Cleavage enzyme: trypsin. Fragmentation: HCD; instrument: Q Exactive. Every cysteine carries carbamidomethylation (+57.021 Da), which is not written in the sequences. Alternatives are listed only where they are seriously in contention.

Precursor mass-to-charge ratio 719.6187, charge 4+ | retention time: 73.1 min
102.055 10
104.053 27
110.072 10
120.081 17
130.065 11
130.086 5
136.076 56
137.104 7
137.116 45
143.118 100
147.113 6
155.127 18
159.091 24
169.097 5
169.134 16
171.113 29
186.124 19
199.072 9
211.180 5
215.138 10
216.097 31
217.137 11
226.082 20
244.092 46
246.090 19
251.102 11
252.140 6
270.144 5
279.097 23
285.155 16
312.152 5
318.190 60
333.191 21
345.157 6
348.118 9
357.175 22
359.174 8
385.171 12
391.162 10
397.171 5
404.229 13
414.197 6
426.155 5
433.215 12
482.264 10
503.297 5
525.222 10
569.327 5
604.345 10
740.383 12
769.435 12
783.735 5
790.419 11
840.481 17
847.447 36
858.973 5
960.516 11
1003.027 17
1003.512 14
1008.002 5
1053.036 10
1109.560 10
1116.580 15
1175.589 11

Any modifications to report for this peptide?
Yes. To be listed: a heavy SILAC label on K15, a heavy SILAC label on K21 and a heavy SILAC label on K24.

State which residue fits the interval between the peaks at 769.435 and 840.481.
The separation is 71.046, consistent with alanine (A) at residue mass 71.037.

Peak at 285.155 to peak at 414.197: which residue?
Difference 129.042, in line with glutamate (E) (residue mass 129.043).

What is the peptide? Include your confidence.
* GLNELMNVCQHVLDK[+8.0142]FEASIK[+8.0142]DYK[+8.0142] (confidence 0.99)

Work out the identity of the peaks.
y1 +K[+8.0142] (155.127), y2 +Y (318.190), y3 +D (433.215), y4 +K[+8.0142] (569.327), y6 +SI (769.435), y7 +A (840.481), y9 +FE (1116.580), y14++ (858.973), y16++ +CQ (1003.027), y18++ +NV (1109.560), y19+++ +M (783.735), b2 +GL (171.113), b3 +N (285.155), b4 +E (414.197), y1-H2O (137.116), y5-NH3++ (333.191), b4-NH3 (397.171), a2 (143.118), int. NE-CO (216.097), int. NE-H2O (226.082), int. NE (244.092), int. MN (246.090), int. DY-CO (251.102), int. DY (279.097), int. MNV (345.157), int. LNE (357.175), int. LMN (359.174), int. CQH (426.155), int. VCQH (525.222), E immonium (102.055), M immonium (104.053), H immonium (110.072), F immonium (120.081), Y immonium (136.076)